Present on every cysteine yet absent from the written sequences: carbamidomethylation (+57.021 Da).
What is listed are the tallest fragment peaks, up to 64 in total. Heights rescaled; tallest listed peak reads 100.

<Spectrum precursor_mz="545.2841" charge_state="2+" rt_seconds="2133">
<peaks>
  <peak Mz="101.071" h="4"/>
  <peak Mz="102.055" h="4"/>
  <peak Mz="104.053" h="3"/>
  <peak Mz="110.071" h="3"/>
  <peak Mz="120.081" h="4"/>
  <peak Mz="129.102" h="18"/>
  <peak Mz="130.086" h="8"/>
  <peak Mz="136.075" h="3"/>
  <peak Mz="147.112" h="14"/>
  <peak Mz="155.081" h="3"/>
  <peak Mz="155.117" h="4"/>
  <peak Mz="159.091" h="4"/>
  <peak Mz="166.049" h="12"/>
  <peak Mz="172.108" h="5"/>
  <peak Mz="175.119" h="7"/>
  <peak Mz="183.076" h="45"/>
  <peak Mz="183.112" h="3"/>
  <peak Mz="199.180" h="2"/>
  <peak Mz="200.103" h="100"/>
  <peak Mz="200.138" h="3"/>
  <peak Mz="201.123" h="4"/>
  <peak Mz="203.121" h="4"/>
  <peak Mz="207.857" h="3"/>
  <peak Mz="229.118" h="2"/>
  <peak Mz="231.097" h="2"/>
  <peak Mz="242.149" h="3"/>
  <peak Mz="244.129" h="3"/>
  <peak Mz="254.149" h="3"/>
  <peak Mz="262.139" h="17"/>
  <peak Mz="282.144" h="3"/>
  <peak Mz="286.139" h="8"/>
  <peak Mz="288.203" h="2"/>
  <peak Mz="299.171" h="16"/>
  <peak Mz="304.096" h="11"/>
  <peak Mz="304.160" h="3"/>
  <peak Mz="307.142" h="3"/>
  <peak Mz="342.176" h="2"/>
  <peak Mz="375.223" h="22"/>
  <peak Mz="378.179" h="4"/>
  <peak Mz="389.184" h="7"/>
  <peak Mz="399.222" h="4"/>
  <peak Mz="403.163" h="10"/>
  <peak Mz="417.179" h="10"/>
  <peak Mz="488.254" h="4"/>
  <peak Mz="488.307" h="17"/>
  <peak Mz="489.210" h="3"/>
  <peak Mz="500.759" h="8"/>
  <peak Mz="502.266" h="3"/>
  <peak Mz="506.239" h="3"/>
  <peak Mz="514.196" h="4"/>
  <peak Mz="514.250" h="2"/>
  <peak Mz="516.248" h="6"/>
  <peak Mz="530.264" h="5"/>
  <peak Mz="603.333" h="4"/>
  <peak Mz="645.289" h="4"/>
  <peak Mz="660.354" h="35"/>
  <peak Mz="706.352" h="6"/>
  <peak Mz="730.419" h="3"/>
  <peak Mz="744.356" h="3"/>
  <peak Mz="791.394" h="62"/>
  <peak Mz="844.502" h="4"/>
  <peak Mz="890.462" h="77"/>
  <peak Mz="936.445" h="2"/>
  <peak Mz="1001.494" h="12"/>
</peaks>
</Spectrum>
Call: AQVMGDILDK
Est. probability: 0.99
Alternatives: none in contention
PTMs: none
Molecular formula: C46H80N12O16S
Theoretical neutral mass: 1088.5536 Da
Bonds covered: 8 of 9
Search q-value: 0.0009
Protein: Cardiomyopathy-associated protein 5 (CMYA5, Q8N3K9)
Residues: 1780-1789
Protein's organism: Homo sapiens
Observed mass: 1088.554 Da
Order taken from the database: A1-Q2
Annotation: 101.071 [Imm-Q] | 104.053 [Imm-M] | 129.102 [y1-H2O] | 130.086 [y1-NH3] | 147.112 [y1] | 172.108 [a2] | 183.076 [b2-NH3] | 200.103 [b2] | 201.123 [DI-CO internal] | 229.118 [DI internal] | 244.129 [y2-H2O] | 262.139 [y2] | 282.144 [b3-NH3] | 286.139 [GDI internal] | 299.171 [b3] | 304.096 [MGD internal] | 375.223 [y3] | 399.222 [GDIL internal] | 403.163 [VMGD internal] | 417.179 [MGDI internal] | 488.307 [y4] | 500.759 [y9-H2O(2+)] | 603.333 [y5] | 660.354 [y6] | 791.394 [y7] | 890.462 [y8] | 1001.494 [y9-NH3]

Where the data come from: Sample species: Homo sapiens. Experimental condition: material: right atrium biopsy; clinical group: mitral valve regurgitation; fraction: 12. Enzyme: trypsin. Mass spectrometer: Q Exactive. Fragmentation method: HCD.